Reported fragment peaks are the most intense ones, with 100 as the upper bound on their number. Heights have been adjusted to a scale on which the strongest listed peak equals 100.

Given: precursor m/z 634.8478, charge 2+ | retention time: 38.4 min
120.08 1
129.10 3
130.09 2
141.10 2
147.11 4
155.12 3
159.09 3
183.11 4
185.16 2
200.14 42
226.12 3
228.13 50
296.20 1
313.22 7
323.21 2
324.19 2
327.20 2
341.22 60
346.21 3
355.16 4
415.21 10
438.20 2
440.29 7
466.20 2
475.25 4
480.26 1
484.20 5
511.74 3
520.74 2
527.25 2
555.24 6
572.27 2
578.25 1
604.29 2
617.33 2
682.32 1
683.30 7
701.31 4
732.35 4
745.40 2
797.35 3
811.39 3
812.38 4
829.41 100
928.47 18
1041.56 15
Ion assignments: y1 (147.11), y3 (346.21), y4 (475.25), y5 (604.29), y7 (732.35), y8 (829.41), y8++ (415.21), y9 (928.47), y10 (1041.56), b2 (228.13), b3 (341.22), b4 (440.29), y1-H2O (129.10), y1-NH3 (130.09), y8-H2O (811.39), y8-NH3 (812.38), b3-H2O (323.21), b3-NH3 (324.19), a2 (200.14), a3 (313.22), internal-PGA (226.12), internal-PGAE (355.16), internal-PGAEE (484.20), internal-PGAEEA (555.24)
Assignment: NILVPGAEEAQK
Assignment confidence: very strong, 99%
Not ruled out: none in contention
Modified residues: none
Elemental formula: C55H93N15O19
Calculated monoisotopic mass: 1267.6772 Da
Precursor mass error: +3.0 ppm
Matched intensity: 87%
Bonds covered: 8 of 11
Species: Homo sapiens
Measured neutral mass: 1267.681 Da
Order taken from the database: N1-I2, G6-A7, A10-Q11

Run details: This one is from Homo sapiens. Peptides were fragmented with HCD.